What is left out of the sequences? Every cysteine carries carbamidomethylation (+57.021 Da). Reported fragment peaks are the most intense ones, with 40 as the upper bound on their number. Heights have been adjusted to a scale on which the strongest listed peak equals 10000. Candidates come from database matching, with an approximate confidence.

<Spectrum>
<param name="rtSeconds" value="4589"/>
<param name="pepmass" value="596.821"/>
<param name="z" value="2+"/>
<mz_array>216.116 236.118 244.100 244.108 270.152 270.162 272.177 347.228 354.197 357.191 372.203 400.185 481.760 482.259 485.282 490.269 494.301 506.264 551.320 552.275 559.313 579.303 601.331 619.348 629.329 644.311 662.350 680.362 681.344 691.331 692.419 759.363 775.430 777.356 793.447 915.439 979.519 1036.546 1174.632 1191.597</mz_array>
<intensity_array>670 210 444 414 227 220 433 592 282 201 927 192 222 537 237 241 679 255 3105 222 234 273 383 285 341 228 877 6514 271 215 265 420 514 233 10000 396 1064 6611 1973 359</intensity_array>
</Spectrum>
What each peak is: 216.116 GW-CO internal, 244.108 GW internal, 347.228 y3, 357.191 GWL internal, 481.760 y8-NH3 2+, 490.269 y8 2+, 494.301 y4, 551.320 y5, 559.313 y10-H2O 2+, 662.350 y6-H2O, 680.362 y6, 681.344 b7-H2O, 775.430 y7-H2O, 793.447 y7, 915.439 b9-H2O, 979.519 y8, 1036.546 y9
ID: GVGWLEGFSLK (firm)
Chemical formula: C57H85N13O15
Matched intensity: 78%
Bonds covered: 7 of 10
Neutral mass: 1191.627 Da
Residues the ladder does not order: G1-V2, S9-K11

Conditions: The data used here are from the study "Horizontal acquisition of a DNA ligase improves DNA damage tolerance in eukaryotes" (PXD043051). The origin of the sample is Adineta vaga. The sample: material: whole animal soluble protein extract. The digesting enzyme was trypsin. Spectrometer: timsTOF Pro.